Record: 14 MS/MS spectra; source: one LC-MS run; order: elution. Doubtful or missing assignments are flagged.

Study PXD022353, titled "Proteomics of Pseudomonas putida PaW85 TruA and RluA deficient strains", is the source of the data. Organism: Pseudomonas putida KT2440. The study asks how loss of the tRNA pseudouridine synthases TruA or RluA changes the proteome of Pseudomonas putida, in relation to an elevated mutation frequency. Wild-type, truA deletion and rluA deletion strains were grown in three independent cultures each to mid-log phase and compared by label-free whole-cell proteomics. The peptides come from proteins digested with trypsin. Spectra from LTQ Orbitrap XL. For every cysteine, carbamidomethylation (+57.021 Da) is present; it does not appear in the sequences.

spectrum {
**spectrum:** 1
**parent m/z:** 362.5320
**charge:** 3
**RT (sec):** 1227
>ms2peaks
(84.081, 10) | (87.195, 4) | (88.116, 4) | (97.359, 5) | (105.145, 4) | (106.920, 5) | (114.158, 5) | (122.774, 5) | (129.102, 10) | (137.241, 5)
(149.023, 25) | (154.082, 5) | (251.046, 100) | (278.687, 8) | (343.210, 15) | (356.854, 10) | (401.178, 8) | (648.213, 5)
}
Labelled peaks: imm. K-NH3 = 84.081, y4++ = 278.687, y5++ = 343.210, parent-NH3+++ = 356.854, b3+ = 401.178
First choice: RDEERKPR
Probability correct: 55%

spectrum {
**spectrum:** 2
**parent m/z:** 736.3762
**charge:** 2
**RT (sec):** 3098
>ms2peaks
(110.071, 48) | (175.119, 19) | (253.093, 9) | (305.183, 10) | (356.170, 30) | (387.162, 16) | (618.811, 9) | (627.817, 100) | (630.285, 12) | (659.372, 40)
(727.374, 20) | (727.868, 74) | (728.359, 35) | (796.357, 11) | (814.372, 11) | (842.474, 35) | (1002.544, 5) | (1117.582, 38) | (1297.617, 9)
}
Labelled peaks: none made
First choice: unidentified

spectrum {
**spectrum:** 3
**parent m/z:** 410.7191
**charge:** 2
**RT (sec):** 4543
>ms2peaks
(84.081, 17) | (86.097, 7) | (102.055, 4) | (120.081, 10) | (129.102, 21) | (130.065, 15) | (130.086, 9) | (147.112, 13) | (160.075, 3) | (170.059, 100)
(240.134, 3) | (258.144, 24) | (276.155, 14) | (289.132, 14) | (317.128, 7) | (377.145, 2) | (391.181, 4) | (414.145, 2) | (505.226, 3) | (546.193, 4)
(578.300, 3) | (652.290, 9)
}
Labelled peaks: none made
First choice: no confident match

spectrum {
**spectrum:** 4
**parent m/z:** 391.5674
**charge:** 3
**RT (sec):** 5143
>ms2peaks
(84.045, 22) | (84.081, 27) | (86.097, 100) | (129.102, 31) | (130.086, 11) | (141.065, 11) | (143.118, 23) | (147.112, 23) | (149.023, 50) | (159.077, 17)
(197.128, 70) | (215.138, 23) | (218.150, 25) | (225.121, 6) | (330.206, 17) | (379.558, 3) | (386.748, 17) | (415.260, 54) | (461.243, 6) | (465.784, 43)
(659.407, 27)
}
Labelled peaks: imm. E-H2O = 84.045, imm. K-NH3 = 84.081, imm. L/I = 86.097, y1-H2O+ = 129.102, y1-NH3+ = 130.086, y1+ = 147.112, y2+ = 218.150, y6++ = 330.206, y7++ = 386.748, y6+ = 659.407
First choice: SIEAIEKALAK
Probability correct: 90%
Modifications: none
Elemental formula: C52H93N13O17
Mass error: -0.7 ppm

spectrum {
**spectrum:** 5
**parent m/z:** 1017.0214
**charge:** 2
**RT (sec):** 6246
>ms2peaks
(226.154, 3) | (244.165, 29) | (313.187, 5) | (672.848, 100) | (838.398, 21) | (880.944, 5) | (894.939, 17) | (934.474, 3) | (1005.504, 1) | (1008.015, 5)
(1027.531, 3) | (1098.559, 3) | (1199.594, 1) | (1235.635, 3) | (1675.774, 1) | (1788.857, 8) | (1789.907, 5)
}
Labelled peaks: y2-H2O+ = 226.154, y2+ = 244.165, b4+ = 313.187, b17++ = 838.398, b18++ = 894.939, b9+ = 934.474, b10+ = 1005.504, parent-NH3++ = 1008.015, y10+ = 1027.531, y11+ = 1098.559, b12+ = 1199.594, y12+ = 1235.635, b17+ = 1675.774, b18+ = 1788.857
First choice: AAGLLNEQHAGHSFGANIPK via the M+1 peak
Probability correct: 90%
Modifications: none
Elemental formula: C89H138N28O27

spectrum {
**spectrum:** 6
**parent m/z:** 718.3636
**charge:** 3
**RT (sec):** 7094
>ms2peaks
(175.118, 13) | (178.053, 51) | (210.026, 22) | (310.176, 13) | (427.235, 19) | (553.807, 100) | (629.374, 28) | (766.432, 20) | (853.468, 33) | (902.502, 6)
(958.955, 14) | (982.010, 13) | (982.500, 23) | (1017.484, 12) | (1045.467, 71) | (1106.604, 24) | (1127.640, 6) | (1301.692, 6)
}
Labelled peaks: none made
First choice: unidentified

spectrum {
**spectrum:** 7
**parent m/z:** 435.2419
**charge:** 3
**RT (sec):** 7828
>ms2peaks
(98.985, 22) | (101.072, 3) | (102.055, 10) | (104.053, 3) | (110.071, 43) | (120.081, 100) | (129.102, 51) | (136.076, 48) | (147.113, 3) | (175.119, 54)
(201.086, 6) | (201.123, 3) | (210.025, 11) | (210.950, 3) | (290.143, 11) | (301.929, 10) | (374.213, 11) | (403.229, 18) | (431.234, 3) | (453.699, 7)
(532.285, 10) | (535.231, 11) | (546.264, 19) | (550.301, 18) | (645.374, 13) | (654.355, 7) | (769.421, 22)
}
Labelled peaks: imm. Q = 101.072, imm. E = 102.055, imm. F = 120.081, y1+ = 175.119, y3+ = 374.213, y4+ = 431.234, b4+ = 532.285, y5+ = 546.264, b5+ = 645.374
First choice: FRVELLDGQAR
Probability correct: 95%
Modifications: none
Elemental formula: C57H94N18O17
Mass error: -0.4 ppm

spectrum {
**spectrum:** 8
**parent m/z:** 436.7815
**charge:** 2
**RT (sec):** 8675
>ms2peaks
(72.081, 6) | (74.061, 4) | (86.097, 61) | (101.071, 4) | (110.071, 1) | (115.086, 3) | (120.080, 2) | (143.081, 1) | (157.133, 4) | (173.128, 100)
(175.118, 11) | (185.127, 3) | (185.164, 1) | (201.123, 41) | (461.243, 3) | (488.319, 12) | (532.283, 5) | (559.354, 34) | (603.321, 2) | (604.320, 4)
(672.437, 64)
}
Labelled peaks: imm. V = 72.081, a1+ = 74.061, imm. L/I = 86.097, int(IA-CO) = 157.133, a2+ = 173.128, y1+ = 175.118, int(IA) = 185.127, b2+ = 201.123, y4+ = 488.319, y5+ = 559.354, y6+ = 672.437
First choice: TVIASLLR
Probability correct: 75%

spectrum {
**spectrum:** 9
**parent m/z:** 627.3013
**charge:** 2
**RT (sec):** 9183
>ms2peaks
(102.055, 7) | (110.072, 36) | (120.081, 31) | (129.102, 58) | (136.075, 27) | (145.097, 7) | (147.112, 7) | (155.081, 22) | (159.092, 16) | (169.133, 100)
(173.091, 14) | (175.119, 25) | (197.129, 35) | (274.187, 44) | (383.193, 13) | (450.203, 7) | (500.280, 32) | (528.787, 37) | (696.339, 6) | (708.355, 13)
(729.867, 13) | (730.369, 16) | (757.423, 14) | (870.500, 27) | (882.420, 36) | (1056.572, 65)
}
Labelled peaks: imm. F = 120.081, y1-H2O+ = 129.102, a2+ = 145.097, y1+ = 147.112, b2-H2O+ = 155.081, imm. W = 159.092, b2+ = 173.091, y4+ = 450.203, y6+ = 696.339, y7+ = 882.420
First choice: ATAQWFVGMDK
Probability correct: 95%
Modifications: none
Elemental formula: C57H84N14O16S
Mass error: -2.4 ppm

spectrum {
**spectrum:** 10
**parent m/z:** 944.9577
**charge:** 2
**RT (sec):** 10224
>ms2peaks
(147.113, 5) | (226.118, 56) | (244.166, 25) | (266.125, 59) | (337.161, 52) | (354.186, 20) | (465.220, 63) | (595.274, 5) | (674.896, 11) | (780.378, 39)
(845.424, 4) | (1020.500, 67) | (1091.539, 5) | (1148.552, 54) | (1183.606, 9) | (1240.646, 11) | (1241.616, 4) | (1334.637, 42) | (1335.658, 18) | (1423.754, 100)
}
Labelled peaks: y1+ = 147.113, int(GAP) = 226.118, y5+ = 595.274, y14++ = 780.378, y9+ = 1020.500, y10+ = 1091.539, y11+ = 1148.552, y12+ = 1334.637
First choice: LSEPQWGAPNTLGDFEK
Probability correct: 90%
Modifications: none
Elemental formula: C85H125N21O28
Mass error: +0.3 ppm

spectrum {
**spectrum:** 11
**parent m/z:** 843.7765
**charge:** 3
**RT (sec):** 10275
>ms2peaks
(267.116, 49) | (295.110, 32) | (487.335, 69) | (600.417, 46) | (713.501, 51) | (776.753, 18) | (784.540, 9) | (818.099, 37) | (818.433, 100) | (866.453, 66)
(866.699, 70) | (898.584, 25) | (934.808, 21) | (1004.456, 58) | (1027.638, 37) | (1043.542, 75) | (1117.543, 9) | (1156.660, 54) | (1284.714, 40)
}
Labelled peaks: y4+ = 487.335, y5+ = 600.417, y6+ = 713.501, y7+ = 784.540, y8+ = 898.584, b9+ = 1004.456, y9+ = 1027.638, y18++ = 1043.542, b10+ = 1117.543, y10+ = 1156.660, y11+ = 1284.714
First choice: SDLKTESQDLQQEENALIALRK
Probability correct: 99%
Modifications: none
Elemental formula: C106H181N31O40
Mass error: -0.2 ppm

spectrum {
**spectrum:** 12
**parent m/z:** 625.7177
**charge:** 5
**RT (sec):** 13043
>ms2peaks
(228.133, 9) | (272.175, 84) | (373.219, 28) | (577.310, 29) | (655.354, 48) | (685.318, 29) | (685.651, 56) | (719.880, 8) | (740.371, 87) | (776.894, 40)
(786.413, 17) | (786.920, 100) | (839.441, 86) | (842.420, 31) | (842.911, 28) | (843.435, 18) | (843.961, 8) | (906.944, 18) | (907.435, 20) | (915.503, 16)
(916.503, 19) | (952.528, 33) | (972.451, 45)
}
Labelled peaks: int(VQ) = 228.133, y2+ = 272.175, y3+ = 373.219, b5+ = 577.310, y11++ = 655.354, y12++ = 719.880, b6+ = 740.371, y13++ = 776.894, b7+ = 839.441, y14++ = 842.420, b8+ = 952.528
First choice: KFFPGYVLVQM[Oxidation]DMNEGTWHLVKDTPR
Probability correct: 85%
Other possibilities: KFFPGYVLVQMDM[Oxidation]NEGTWHLVKDTPR (5%)
Modifications: oxidation on M11
Elemental formula: C143H214N36O39S2
Mass error: +6.7 ppm

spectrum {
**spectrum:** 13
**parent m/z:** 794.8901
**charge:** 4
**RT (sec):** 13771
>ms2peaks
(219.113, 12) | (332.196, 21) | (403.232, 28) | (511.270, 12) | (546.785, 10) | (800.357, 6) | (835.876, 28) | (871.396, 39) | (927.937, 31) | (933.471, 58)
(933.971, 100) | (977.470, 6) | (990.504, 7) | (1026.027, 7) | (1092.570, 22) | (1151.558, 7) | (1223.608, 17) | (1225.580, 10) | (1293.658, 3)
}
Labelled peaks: b10++ = 511.270, b11++ = 546.785, y14++ = 800.357, y15++ = 835.876, y16++ = 871.396, y17++ = 927.937, y18++ = 977.470, b11+ = 1092.570, b12+ = 1223.608, y10+ = 1225.580
First choice: LASHGLDLVDAMVIAADSTASDEKVAEYER
Probability correct: 90%
Modifications: none
Elemental formula: C135H218N36O50S
Mass error: -1.0 ppm

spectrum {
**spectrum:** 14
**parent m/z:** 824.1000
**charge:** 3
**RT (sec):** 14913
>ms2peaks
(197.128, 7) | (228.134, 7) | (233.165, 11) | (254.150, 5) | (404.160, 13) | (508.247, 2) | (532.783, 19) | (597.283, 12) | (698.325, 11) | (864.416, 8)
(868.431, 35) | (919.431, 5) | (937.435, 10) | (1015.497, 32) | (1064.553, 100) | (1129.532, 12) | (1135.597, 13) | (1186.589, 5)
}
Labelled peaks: b2+ = 228.134, b7+ = 868.431, b8+ = 1015.497, y18++ = 1064.553, b9+ = 1129.532
First choice: QVDLPEWFNQLGLSRQLSPSR
Probability correct: 40%